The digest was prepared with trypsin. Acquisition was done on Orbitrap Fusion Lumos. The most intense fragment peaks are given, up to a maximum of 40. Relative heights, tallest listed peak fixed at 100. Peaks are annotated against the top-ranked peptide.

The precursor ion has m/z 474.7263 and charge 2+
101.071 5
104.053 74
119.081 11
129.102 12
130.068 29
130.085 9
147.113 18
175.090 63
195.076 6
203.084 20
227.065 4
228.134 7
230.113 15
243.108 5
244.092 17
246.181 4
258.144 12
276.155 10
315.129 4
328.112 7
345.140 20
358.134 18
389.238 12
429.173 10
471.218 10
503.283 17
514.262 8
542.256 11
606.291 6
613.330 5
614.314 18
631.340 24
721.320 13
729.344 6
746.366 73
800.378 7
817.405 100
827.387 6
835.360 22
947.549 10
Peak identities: 147.113 y1, 276.155 y2, 389.238 y3, 503.283 y4, 631.340 y5, 746.366 y6, 817.405 y7, 203.084 b2, 129.102 y1-H2O, 130.085 y1-NH3, 258.144 y2-H2O, 613.330 y5-H2O, 614.314 y5-NH3, 729.344 y6-NH3, 800.378 y7-NH3, 175.090 a2, 228.134 int. NL, 243.108 int. QN, 244.092 int. DQ, 315.129 int. ADQ, 358.134 int. DQN, 429.173 int. ADQN, 471.218 int. DQNL, 101.071 imm(Q), 104.053 imm(M)
Candidate peptides:
  MADQNLEK, near certain
Formula: C38H65N11O15S
Theoretical neutral mass: 947.4382 Da
Share of listed intensity explained: 76%
Cleavages seen: 7 of 7
Neutral mass: 947.438 Da
Order taken from the database: none